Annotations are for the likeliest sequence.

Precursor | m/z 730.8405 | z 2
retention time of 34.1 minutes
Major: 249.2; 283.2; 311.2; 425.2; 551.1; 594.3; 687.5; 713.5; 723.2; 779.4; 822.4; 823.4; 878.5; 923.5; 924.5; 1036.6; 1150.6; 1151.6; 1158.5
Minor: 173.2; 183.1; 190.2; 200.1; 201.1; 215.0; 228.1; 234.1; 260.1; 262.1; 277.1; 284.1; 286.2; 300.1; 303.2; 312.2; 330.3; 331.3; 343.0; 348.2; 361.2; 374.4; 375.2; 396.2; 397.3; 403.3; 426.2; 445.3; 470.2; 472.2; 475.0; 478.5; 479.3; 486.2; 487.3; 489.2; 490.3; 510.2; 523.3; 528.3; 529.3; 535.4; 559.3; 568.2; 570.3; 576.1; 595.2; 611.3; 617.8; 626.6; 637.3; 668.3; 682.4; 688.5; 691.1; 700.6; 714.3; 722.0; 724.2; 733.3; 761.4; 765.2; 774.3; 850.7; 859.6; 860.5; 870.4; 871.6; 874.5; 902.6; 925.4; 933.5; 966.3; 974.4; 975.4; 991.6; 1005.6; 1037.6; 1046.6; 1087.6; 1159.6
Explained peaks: {"234.1": "y2", "348.2": "y3", "479.3": "y4", "594.3": "y5", "723.2": "y6", "822.4": "y7", "923.5": "y8", "1036.6": "y9", "1150.6": "y10", "311.2": "b2", "425.2": "b3", "283.2": "a2", "397.3": "a3", "722.0": "p-18^2", "426.2": "b3+i", "595.2": "y5+i", "724.2": "y6+i", "823.4": "y7+i", "924.5": "y8+i", "1037.6": "y9+i", "1151.6": "y10+i"}
Likeliest peptide: YFNITVEDMNSK
Confidence in the match: 0.99
Modifications: none
Molecular formula: C64H97N15O22S
Monoisotopic mass: 1459.6653 Da
Precursor error: +0.8 ppm
Explained intensity: 35%
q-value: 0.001
Neutral mass: 1459.666 Da
Order taken from the database: Y1-F2, S11-K12

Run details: An anaerobic enrichment culture dominated by Acetobacterium wieringae (with a minor Comamonas sp.) was grown on H2/bicarbonate with or without isoprene to find proteins involved in isoprene reduction to methylbutene. Label-free comparative metaproteomics of replicate cultures from both conditions was combined with metagenome-assembled genomes. Cleaved with trypsin. Run on Orbitrap Fusion Lumos, fragmented with HCD. MS2 resolution: low (0.5 m/z tolerance).